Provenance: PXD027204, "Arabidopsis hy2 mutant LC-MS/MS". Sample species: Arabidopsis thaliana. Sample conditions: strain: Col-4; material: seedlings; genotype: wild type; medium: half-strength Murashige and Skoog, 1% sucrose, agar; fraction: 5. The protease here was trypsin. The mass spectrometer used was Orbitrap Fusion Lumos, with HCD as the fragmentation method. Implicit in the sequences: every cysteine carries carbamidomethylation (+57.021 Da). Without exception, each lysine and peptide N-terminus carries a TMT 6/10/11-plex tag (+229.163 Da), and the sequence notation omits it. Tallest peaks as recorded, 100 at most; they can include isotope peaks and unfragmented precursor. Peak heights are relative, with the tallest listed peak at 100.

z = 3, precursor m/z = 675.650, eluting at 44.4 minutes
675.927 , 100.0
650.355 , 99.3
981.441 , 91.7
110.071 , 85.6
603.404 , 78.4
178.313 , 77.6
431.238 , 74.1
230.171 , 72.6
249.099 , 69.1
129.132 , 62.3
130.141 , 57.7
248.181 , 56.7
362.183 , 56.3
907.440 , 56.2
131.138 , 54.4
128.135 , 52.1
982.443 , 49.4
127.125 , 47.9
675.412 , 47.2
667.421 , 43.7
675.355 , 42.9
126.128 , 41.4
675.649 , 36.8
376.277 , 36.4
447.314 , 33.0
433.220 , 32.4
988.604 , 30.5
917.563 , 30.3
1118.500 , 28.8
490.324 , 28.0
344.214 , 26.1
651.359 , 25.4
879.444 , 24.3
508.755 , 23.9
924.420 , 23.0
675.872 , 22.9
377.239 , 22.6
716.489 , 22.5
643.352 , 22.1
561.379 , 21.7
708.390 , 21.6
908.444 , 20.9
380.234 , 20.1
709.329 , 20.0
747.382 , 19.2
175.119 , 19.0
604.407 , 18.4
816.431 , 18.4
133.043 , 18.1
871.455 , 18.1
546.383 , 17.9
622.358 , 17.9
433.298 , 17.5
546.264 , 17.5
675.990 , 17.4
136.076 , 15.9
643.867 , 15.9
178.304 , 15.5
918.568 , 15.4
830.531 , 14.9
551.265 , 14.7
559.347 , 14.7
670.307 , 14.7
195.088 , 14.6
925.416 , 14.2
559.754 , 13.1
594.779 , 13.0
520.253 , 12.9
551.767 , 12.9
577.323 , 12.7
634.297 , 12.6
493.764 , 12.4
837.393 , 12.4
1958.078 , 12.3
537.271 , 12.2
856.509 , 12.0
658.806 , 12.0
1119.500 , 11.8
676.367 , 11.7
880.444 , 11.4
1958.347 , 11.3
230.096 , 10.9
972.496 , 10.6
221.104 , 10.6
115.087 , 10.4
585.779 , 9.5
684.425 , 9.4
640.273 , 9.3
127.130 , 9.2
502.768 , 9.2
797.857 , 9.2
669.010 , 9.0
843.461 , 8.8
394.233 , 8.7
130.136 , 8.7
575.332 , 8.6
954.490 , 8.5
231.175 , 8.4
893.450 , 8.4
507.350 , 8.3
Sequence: FLCPCHGSQYN(deam)AQGR
Conf.: near certain
Share of listed intensity explained: 49%
Bond coverage: 11 of 14
Observed mass: 2023.928 Da
Explained peaks:
- 175.119: y1
- 431.238: y4
- 546.264: y5
- 709.329: y6
- 837.393: y7
- 924.420: y8
- 981.441: y9
- 1118.500: y10
- 559.754: y10 2+
- 377.239: b1
- 490.324: b2
- 650.355: b3
- 907.440: b5
- 551.265: b7 2+
- 594.779: b8 2+
- 658.806: b9 2+
- 797.857: b11 2+
- 585.779: b8-H2O 2+
- 622.358: a3
- 879.444: a5
- 675.649: precursor 3+
- 110.071: immonium H
- 133.043: immonium C(cam)
- 136.076: immonium Y
- 230.171: cleaved tag
- 126.128: tag reporter
- 127.125: tag reporter
- 127.130: tag reporter
- 128.135: tag reporter
- 129.132: tag reporter
- 130.136: tag reporter
- 130.141: tag reporter
- 131.138: tag reporter
- 231.175: cleaved tag 13C
- 551.767: b7 2+ 13C
- 651.359: b3 13C
- 675.990: precursor 3+ 13C
- 880.444: a5 13C
- 908.444: b5 13C
- 925.416: y8 13C
- 982.443: y9 13C
- 1119.500: y10 13C